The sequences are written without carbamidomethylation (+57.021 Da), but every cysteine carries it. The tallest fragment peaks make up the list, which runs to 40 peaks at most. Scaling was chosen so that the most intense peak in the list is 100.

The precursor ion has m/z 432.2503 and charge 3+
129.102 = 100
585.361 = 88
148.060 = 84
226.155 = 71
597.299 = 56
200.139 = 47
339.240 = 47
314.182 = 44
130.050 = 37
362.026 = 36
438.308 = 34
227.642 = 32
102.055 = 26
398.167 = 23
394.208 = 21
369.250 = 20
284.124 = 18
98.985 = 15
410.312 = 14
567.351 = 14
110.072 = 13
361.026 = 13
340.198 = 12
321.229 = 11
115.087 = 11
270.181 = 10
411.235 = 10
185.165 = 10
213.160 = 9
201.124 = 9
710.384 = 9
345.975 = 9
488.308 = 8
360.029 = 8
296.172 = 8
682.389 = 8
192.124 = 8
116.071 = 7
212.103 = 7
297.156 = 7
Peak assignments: {"E immonium": 102.055, "y1-H2O": 130.050, "y1": 148.060, "int LV-CO": 185.165, "b2": 200.139, "int NP": 212.103, "int LV": 213.160, "int PK": 226.155, "int PAD": 284.124, "b3-H2O": 296.172, "b3-NH3": 297.156, "b3": 314.182, "int LPK": 339.240, "int KNP": 340.198, "b4-NH3": 394.208, "int NPAD": 398.167, "b4": 411.235, "int PKLV": 438.308, "y4": 488.308, "y5-H2O": 567.351, "y5": 585.361, "b6": 597.299, "a7": 682.389, "b7": 710.384}
Matches:
#1 AKNPADLPKLVE, confident
Modified residues: none
Chemical formula: C58H99N15O18
Intensity explained: 69%
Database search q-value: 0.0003
Species: Homo sapiens
Precursor neutral mass: 1293.729 Da

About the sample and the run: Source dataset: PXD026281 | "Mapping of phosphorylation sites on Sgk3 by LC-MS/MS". Sample species: Homo sapiens. The study maps phosphorylation sites on recombinant human Sgk3 kinase purified from two expression hosts, insect Sf9 cells and human HEK 293T cells, to check stimulation loop, turn motif and hydrophobic motif phosphorylation. Each purified protein was digested with GluC and analysed by LC-MS/MS. Experimental condition: strain: HEK 293T cells (expression host); material: purified recombinant Sgk3 protein; extract: GluC digest. Cleavage enzyme: Glu-C. Acquisition was done on Q Exactive. Where isotope peaks gave a fragment's charge, it was converted to its singly charged m/z.